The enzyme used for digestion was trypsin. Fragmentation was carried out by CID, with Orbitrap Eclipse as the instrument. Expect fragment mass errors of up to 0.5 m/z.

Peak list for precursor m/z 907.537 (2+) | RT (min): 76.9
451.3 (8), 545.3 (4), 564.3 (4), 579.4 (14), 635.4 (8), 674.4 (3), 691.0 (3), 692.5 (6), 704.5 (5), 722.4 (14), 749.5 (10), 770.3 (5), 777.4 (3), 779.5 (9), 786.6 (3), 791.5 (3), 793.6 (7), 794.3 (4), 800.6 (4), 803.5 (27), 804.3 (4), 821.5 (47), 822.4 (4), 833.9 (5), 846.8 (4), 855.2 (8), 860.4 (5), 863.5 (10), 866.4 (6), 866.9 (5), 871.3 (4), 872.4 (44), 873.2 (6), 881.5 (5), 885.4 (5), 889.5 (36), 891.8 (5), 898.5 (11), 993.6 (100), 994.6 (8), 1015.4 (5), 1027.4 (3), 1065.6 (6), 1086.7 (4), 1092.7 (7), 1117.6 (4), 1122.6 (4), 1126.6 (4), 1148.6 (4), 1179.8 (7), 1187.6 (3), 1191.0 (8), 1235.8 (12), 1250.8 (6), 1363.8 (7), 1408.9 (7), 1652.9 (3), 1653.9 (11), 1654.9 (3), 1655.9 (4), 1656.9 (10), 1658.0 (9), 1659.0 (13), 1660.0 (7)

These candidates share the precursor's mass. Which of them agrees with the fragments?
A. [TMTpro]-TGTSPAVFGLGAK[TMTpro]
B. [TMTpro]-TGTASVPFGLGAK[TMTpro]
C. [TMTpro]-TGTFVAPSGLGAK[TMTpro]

Best fit: B

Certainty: almost certain, 99%
Peak annotations: 993.6 = y7, 821.5 = b6, 803.5 = b6-H2O, 579.4 = y3, 722.4 = b5, 1235.8 = b10, 898.5 = precursor-H2O++, 749.5 = y5, 451.3 = y1, 635.4 = b4, 994.6 = y7 isotope, 793.6 = a6, 1179.8 = y9, 1408.9 = y12, 1092.7 = y8, 1363.8 = b12, 692.5 = y4, 1065.6 = b8, 1250.8 = y10, 704.5 = b5-H2O, 822.4 = b6 isotope, 564.3 = b3, 1122.6 = b9